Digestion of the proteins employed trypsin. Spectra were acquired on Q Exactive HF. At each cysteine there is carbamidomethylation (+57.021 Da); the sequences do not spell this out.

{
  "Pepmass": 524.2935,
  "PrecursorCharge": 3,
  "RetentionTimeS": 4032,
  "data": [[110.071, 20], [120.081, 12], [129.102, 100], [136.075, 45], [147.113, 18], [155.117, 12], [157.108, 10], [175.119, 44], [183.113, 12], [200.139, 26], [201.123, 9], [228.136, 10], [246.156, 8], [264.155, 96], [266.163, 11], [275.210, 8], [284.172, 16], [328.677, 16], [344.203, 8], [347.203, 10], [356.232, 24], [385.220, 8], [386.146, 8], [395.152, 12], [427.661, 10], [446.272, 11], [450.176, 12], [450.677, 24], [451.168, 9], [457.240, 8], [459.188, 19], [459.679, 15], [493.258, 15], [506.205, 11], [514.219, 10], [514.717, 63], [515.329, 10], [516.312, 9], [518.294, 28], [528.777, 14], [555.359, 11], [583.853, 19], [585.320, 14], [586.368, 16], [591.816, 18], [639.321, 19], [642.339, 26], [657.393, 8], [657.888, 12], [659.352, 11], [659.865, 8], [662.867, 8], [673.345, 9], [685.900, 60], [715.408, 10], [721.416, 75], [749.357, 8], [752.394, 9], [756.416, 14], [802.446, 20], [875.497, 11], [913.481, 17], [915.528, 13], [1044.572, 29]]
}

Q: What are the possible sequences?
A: RRVDELSEALNLR - 0.99

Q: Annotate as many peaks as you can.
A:
mz,ion
264.155,b4^2+
175.119,y1
1044.572,y9
518.294,parent-H2O^3+
642.339,b11^2+
802.446,y7
639.321,b5-NH3
328.677,b5^2+
586.368,y5
493.258,b8^2+
528.777,b9^2+
585.320,b10^2+
915.528,y8
515.329,y4
715.408,y6
157.108,b2^2+
385.220,b6^2+